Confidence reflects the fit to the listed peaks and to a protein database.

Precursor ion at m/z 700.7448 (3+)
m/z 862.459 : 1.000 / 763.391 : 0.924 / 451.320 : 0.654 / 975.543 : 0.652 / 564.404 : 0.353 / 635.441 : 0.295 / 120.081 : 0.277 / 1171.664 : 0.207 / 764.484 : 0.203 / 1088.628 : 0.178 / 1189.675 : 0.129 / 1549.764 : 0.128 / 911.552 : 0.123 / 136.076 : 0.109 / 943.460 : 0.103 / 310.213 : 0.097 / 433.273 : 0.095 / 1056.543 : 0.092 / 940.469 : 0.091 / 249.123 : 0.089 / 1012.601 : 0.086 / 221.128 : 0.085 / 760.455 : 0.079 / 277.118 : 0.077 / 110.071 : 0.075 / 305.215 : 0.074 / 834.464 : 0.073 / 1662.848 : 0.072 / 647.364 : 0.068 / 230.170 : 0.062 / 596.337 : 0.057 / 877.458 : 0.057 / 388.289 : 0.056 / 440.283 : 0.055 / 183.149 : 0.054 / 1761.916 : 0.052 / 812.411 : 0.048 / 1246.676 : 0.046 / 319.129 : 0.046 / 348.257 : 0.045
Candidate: (tmtpro)-QTNDVLLTFEALK(tmtpro) (prob. 0.99)
Monoisotopic mass: 2099.2124 Da; Explained intensity: 79%; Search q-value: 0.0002; Order not shown by the fragments: T2-D4
Fragment ions:
120.081 → imm. F
221.128 → TF-CO internal
249.123 → TF internal
277.118 → FE internal
305.215 → tag ion
433.273 → b1
451.320 → y1
564.404 → y2
635.441 → y3
763.391 → b4
764.484 → y4
834.464 → a5
862.459 → b5
911.552 → y5
975.543 → b6
1012.601 → y6
1088.628 → b7
1171.664 → b8-H2O
1189.675 → b8

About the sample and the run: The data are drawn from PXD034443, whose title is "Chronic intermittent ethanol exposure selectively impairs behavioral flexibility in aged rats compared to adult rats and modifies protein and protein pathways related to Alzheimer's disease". The sample was sourced from Rattus norvegicus. Sample conditions: material: hippocampus; time: young adult (8 weeks old at start); tmt mix: ethanol gavage and water gavage rats; fraction: 6. Protease used: trypsin. The instrument in this experiment was Q Exactive HF.